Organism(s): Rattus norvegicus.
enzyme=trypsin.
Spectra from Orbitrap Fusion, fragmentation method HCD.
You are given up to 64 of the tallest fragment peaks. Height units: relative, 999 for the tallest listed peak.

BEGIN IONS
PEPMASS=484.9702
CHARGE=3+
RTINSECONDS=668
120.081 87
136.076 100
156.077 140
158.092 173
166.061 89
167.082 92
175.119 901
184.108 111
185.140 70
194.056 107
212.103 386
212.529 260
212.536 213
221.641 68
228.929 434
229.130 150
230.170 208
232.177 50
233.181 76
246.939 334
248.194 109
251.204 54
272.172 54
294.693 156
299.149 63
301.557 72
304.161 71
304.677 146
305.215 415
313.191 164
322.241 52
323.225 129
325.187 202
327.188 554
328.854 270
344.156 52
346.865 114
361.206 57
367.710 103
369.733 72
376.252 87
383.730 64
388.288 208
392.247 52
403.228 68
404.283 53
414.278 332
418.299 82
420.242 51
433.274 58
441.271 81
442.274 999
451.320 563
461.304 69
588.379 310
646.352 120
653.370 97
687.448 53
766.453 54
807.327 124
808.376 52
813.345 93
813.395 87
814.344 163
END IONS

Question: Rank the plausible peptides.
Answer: (tmtpro)-HPNLVHK(tmtpro) (confidence 90%)

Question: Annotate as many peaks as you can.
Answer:
451.32 y1
588.38 y2
294.69 y2++
687.45 y3
442.27 b1
221.64 b1++
653.37 b3
327.19 b3++
766.45 b4
383.73 b4++
414.28 a1
325.19 internal-PNL
305.22 intact tag

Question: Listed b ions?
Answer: b1, b3 and b4.

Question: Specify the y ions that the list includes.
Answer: y1, y2 and y3.

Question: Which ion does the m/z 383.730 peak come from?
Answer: The m/z 383.730 peak is b4++, meaning the first 4 residues (HPNL), charge 2+.